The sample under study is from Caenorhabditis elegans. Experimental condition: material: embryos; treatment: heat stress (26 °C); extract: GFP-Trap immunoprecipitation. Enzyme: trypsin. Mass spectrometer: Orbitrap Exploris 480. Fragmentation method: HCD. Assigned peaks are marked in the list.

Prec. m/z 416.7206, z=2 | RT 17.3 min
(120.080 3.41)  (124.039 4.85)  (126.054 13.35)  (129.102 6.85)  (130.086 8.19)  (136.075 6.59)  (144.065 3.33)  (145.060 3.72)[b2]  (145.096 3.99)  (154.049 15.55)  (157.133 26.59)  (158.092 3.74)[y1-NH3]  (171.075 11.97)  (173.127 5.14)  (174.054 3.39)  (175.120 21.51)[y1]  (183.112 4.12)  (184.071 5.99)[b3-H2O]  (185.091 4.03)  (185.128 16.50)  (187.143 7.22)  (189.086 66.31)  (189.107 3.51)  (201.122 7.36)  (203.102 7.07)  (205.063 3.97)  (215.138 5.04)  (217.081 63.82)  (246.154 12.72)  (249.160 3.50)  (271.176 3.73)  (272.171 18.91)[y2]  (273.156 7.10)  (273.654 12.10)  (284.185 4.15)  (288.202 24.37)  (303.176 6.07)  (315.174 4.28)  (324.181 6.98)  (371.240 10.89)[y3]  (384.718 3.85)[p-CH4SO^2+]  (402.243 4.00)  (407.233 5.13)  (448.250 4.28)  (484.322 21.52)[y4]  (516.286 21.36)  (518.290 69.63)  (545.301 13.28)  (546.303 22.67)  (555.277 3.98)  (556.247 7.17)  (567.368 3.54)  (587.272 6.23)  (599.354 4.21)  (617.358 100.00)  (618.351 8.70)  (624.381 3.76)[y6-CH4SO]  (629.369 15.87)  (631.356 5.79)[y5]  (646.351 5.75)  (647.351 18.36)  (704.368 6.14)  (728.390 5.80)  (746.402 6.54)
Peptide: GSGM[+15.9949]LVPR
Assignment confidence: fairly high, 90%
Not ruled out: none
Chemical formula: C34H61N11O11S | Theoretical neutral mass: 831.4273 Da | Error: -0.8 ppm | Explained intensity: 12% | Cleavages seen: 6 of 7 | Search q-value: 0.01 | Species: Caenorhabditis elegans | Order not shown by the fragments: G1-S2